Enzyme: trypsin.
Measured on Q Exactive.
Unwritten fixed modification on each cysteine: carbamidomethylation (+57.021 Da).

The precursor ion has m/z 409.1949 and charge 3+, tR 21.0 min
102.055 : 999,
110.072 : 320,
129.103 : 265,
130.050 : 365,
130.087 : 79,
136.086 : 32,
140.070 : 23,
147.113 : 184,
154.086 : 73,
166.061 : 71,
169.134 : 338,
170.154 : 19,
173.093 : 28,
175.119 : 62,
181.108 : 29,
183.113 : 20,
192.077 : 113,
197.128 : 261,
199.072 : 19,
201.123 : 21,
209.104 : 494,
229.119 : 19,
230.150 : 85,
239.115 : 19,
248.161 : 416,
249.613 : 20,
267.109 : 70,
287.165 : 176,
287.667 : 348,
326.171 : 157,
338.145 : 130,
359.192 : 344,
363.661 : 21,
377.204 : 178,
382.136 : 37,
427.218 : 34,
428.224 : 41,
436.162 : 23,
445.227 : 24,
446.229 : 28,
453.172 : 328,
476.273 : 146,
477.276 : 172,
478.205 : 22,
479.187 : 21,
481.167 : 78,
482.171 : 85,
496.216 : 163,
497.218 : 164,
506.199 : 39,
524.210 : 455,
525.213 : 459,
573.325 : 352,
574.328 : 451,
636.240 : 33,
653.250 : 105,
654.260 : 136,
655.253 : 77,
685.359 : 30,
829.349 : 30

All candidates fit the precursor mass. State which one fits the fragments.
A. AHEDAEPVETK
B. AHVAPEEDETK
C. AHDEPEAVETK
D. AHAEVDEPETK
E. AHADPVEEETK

Final answer: A, AHEDAEPVETK. b and y ions matched to peaks: 11 for A, 4 for B, 6 for C, 4 for D and 4 for E.

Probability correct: 99%
Fragment annotation: y1 = 147.113, y2 = 248.161, y3 = 377.204, y4 = 476.273, y5 = 573.325, y5++ = 287.165, b2 = 209.104, b3 = 338.145, b4 = 453.172, b5 = 524.210, b6 = 653.250, y1-H2O = 129.103, y1-NH3 = 130.087, y2-H2O = 230.150, y3-H2O = 359.192, b5-H2O = 506.199, a2 = 181.108, a5 = 496.216, internal-PV-CO = 169.134, internal-PV = 197.128, internal-VE-CO = 201.123, internal-VE = 229.119, internal-HE-CO = 239.115, internal-HE = 267.109, internal-EPV = 326.171, internal-HED = 382.136, internal-PVET = 427.218, immonium E = 102.055, immonium H = 110.072